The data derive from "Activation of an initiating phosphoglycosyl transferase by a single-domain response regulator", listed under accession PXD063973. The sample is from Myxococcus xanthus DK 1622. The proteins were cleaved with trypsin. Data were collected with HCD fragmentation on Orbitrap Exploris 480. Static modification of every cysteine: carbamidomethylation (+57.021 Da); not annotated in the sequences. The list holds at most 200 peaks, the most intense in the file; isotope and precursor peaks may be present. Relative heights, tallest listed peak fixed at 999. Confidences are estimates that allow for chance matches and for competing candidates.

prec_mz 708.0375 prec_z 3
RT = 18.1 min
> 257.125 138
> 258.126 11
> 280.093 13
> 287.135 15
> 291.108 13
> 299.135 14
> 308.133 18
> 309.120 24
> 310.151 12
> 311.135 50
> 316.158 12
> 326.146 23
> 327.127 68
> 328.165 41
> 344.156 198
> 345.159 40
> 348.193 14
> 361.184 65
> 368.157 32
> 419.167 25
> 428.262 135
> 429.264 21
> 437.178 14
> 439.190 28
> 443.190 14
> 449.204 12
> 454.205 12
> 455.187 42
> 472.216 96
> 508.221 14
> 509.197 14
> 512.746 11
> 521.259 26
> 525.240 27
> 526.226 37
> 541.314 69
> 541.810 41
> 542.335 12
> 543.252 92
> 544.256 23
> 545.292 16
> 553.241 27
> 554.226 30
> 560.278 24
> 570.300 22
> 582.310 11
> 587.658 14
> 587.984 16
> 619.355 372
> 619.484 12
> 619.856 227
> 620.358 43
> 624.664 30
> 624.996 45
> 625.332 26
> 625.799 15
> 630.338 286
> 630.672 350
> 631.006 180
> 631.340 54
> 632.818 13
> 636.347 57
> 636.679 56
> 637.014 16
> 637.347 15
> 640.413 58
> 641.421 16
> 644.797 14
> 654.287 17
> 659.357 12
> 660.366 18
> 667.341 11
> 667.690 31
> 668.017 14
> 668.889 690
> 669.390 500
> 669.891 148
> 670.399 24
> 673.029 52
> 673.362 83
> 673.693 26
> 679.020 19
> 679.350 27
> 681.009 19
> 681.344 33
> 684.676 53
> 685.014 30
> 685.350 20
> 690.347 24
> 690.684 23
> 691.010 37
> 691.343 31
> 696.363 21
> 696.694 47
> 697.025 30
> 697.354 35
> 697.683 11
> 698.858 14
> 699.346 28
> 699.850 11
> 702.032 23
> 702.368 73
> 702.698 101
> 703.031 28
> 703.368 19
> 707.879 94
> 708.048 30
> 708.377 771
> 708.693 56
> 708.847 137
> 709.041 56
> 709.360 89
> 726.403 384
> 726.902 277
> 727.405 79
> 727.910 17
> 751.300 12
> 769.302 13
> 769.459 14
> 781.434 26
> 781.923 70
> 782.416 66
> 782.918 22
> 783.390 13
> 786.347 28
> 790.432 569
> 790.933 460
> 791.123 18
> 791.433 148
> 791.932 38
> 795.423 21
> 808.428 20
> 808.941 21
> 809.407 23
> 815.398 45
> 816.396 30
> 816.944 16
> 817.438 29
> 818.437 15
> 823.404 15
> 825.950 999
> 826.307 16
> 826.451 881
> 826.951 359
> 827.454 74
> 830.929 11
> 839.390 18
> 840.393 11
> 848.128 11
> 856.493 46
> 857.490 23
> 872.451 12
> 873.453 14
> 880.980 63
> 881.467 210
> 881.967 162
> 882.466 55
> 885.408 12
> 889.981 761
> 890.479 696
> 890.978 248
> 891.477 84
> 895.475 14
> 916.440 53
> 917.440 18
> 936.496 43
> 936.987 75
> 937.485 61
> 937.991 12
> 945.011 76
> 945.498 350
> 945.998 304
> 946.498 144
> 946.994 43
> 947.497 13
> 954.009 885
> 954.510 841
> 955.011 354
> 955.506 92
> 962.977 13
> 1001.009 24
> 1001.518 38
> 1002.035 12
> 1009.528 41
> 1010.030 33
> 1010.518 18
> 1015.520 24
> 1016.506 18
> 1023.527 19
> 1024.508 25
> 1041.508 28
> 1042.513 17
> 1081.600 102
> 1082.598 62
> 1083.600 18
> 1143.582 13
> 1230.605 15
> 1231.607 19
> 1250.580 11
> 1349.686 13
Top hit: SQQQAQDVRPQSEVLPVGR
Certainty: confident, 99%
Mods: none
Monoisotopic mass: 2121.0927 Da
Matched intensity: 75%
Protein: histidine kinase (MXAN_6688, Q1CXR8)
Taxon: Myxococcus xanthus
Precursor neutral mass: 2121.091 Da
Peak labels: 428.262 y4+; 640.413 y6+; 769.459 y7+; 856.493 y8+; 1081.600 y10+; 619.355 y11++; 668.889 y12++; 726.403 y13++; 790.432 y14++; 825.950 y15++; 889.981 y16++; 954.009 y17++; 344.156 b3+; 472.216 b4+; 543.252 b5+; 885.408 b8+; 1041.508 b9+; 521.259 b9++; 781.434 y14-H2O++; 781.923 y14-NH3++; 816.944 y15-H2O++; 817.438 y15-NH3++; 880.980 y16-H2O++; 881.467 y16-NH3++; 945.011 y17-H2O++; 945.498 y17-NH3++; 1009.528 y18-NH3++; 326.146 b3-H2O+; 327.127 b3-NH3+; 454.205 b4-H2O+; 455.187 b4-NH3+; 525.240 b5-H2O+; 526.226 b5-NH3+; 654.287 b6-NH3+; 512.746 b9-NH3++; 936.987 b17-H2O++; 316.158 a3+; 702.032 p-H2O+++; 702.368 p-NH3+++; 257.125 internal-QQ; 328.165 internal-QQA; 443.190 internal-QAQD; 258.126 internal-QQ M+1; 345.159 b3+ M+1; 429.264 y4+ M+1; 544.256 b5+ M+1; 619.856 y11++ M+1; 620.358 y11++ M+2; 641.421 y6+ M+1; 669.390 y12++ M+1; 669.891 y12++ M+2; 670.399 y12++ M+3; 702.698 p-NH3+++ M+1; 703.031 p-NH3+++ M+2; 703.368 p-NH3+++ M+3; 726.902 y13++ M+1; 727.405 y13++ M+2; 727.910 y13++ M+3; 790.933 y14++ M+1; 791.433 y14++ M+2; 791.932 y14++ M+3; 826.451 y15++ M+1; 826.951 y15++ M+2; 827.454 y15++ M+3; 857.490 y8+ M+1; 881.967 y16-NH3++ M+1; 882.466 y16-NH3++ M+2; 890.479 y16++ M+1; 890.978 y16++ M+2; 891.477 y16++ M+3; 937.485 b17-H2O++ M+1; 937.991 b17-H2O++ M+2; 945.998 y17-NH3++ M+1; 946.498 y17-NH3++ M+2; 946.994 y17-NH3++ M+3; 954.510 y17++ M+1; 955.011 y17++ M+2; 955.506 y17++ M+3; 1010.030 y18-NH3++ M+1; 1042.513 b9+ M+1; 1082.598 y10+ M+1; 1083.600 y10+ M+2